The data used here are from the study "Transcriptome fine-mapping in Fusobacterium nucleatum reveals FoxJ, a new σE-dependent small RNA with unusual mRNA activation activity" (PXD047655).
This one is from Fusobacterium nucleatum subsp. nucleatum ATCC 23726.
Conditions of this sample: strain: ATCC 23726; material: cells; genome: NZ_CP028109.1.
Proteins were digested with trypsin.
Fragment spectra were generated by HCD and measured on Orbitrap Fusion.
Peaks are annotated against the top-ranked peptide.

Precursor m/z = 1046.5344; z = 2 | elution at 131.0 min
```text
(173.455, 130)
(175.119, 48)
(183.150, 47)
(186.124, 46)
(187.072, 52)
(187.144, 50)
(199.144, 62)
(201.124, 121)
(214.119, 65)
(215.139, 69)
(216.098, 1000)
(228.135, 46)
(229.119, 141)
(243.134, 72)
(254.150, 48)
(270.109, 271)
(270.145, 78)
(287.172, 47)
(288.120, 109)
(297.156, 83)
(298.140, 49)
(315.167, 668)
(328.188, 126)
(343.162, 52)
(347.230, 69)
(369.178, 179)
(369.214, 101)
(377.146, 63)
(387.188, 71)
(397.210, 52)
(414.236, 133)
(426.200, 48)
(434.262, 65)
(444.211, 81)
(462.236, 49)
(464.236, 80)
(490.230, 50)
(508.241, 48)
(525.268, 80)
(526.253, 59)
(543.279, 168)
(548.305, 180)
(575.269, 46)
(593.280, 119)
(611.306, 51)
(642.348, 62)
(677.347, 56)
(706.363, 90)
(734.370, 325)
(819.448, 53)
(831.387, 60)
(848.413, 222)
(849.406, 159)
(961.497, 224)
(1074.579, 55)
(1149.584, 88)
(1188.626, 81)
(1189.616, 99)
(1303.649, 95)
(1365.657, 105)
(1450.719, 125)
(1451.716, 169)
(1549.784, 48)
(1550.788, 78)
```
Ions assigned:
int NV-CO 186.124
int VV 199.144
int SL 201.124
int NV 214.119
b2 216.098
int NI 228.135
int VE 229.119
a3 287.172
b3-H2O 297.156
b3-NH3 298.140
b3 315.167
int VVE 328.188
int DNI 343.162
y3 347.230
int FDN 377.146
b4-NH3 397.210
b4 414.236
y4 434.262
int FDNI 490.230
b5-H2O 525.268
b5-NH3 526.253
b5 543.279
y5 548.305
b6 642.348
y6 677.347
y7 734.370
y8-NH3 831.387
y8 848.413
y9 961.497
y10 1074.579
y11 1188.626
y12 1303.649
y13 1450.719
y13 13C 1451.716
y14 1549.784
y14 13C 1550.788
Interpretation: TNVVEVFDNILNGENSSLK [secure]
Precursor error: +2.8 ppm
Matched intensity: 67%
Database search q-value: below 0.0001
Protein match: TIGR03545 family protein (HMPREF0397_0789, D5RC54)
Position in protein: 460-478
Species: Fusobacterium nucleatum
Measured neutral mass: 2091.054 Da
Probable second peptide in the scan: DATVLEVTDGC(cam)LLIETSEK (2+, m/z 1047.02): b2 187.072, b3 288.120, b4 387.188, y4 464.236, y5 593.280, y6 706.363, y7 819.448, y10 1149.584, y12 1365.657